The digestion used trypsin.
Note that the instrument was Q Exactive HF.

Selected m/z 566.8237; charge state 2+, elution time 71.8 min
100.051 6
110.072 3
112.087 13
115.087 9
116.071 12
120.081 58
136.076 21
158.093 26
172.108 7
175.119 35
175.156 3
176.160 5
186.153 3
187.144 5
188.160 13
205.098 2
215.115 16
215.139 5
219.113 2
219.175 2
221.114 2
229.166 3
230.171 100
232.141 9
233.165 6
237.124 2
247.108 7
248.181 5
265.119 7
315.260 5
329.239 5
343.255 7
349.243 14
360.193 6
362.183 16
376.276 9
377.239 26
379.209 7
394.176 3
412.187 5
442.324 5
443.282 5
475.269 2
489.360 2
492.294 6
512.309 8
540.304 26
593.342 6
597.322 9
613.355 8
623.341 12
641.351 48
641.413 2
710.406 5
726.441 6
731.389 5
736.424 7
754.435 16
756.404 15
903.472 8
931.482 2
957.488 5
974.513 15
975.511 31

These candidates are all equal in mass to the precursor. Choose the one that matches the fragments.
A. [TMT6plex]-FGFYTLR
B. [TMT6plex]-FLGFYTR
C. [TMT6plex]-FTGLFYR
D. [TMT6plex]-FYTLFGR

Candidate D.

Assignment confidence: 99%
Assigned peaks: 175.119 -> y1; 232.141 -> y2; 379.209 -> y3; 492.294 -> y4; 593.342 -> y5; 756.404 -> y6; 377.239 -> b1; 540.304 -> b2; 641.351 -> b3; 754.435 -> b4; 158.093 -> y1-17; 215.115 -> y2-17; 362.183 -> y3-17; 475.269 -> y4-17; 623.341 -> b3-18; 736.424 -> b4-18; 349.243 -> a1; 512.309 -> a2; 613.355 -> a3; 726.441 -> a4; 187.144 -> int(TL-28); 205.098 -> int(FG); 215.139 -> int(TL); 237.124 -> int(YT-28); 247.108 -> int(YT-18); 265.119 -> int(YT); 112.087 -> immonium R-17; 120.081 -> immonium F; 136.076 -> immonium Y; 230.171 -> whole tag